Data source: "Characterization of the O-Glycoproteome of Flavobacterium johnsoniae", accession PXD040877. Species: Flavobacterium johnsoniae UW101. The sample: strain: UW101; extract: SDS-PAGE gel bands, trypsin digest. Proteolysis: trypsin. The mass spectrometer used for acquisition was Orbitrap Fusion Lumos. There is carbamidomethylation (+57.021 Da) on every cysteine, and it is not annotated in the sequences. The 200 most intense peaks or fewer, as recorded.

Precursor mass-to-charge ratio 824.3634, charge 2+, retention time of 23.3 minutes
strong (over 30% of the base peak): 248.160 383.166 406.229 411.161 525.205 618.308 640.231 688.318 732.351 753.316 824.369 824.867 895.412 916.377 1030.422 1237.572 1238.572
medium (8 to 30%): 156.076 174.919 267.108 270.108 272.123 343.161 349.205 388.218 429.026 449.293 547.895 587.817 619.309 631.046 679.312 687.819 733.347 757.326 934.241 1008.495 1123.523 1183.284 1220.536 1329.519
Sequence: GSEHNDLYNPDGTTK [0.99]
Modified residues: none; Chemical formula: C68H102N20O28; Backbone bonds with an ion: 10 of 14; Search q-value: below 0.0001; Source protein: Chorismate synthase (aroC, A5FB38); Organism: Flavobacterium johnsoniae; Precursor neutral mass: 1646.712 Da
Peaks accounted for:
248.160,y2
349.205,y3
406.229,y4
618.308,y6
732.351,y7
895.412,y8
1008.495,y9
1123.523,y10
1237.572,y11
687.819,y12^2
411.161,b4
525.205,b5
640.231,b6
753.316,b7
916.377,b8
1030.422,b9
388.218,y4-H2O
1220.536,y11-NH3
383.166,a4
824.369,prec^2
267.108,int EH
270.108,int PDG
343.161,int NDL
619.309,y6 iso1
688.318,y12^2 iso1
824.867,prec^2 iso1
1238.572,y11 iso1